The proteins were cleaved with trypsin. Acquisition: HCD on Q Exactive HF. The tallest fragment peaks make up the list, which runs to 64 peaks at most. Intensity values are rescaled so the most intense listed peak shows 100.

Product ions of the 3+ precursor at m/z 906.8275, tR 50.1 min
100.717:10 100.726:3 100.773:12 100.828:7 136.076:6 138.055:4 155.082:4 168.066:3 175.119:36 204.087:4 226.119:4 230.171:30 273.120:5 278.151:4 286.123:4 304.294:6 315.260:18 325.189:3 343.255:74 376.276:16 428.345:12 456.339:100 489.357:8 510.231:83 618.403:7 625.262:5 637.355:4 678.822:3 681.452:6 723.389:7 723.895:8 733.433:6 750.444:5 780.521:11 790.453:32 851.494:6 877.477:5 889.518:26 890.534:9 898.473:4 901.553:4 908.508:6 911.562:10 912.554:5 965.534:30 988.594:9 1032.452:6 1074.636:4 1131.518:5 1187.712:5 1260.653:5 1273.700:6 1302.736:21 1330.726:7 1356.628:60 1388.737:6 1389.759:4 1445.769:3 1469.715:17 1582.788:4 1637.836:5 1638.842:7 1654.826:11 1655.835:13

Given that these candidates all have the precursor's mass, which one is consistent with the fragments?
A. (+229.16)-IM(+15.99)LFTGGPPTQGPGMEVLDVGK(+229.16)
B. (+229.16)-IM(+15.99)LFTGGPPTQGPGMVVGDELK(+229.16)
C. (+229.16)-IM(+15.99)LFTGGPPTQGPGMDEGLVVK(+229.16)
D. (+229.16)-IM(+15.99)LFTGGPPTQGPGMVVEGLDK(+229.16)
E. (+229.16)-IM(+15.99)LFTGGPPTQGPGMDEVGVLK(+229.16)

Pick B, (+229.16)-IM(+15.99)LFTGGPPTQGPGMVVGDELK(+229.16). Number of matched b and y ions: 13 for A, 18 for B, 13 for C, 15 for D and 14 for E.

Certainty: 0.98
Fragment annotation: 376.276: y1+ | 489.357: y2+ | 618.403: y3+ | 733.433: y4+ | 790.453: y5+ | 889.518: y6+ | 988.594: y7+ | 1273.700: y10+ | 637.355: y10++ | 1330.726: y11+ | 877.477: y15++ | 343.255: b1+ | 750.444: b4+ | 851.494: b5+ | 908.508: b6+ | 965.534: b7+ | 1388.737: b11+ | 1445.769: b12+ | 315.260: a1+ | 286.123: internal PGM | 230.171: cleaved tag
Likely co-fragmented peptide: (+229.16)-LLPQVMYLDGYDR [z=2] - 175.119: y1+ | 456.339: b2+ | 510.231: y4+ | 625.262: y5+ | 681.452: b4+ | 780.521: b5+ | 911.562: b6+ | 1032.452: y8+ | 1131.518: y9+ | 1187.712: b8+ | 1302.736: b9+ | 1356.628: y11+ | 1469.715: y12+ | 1637.836: b12+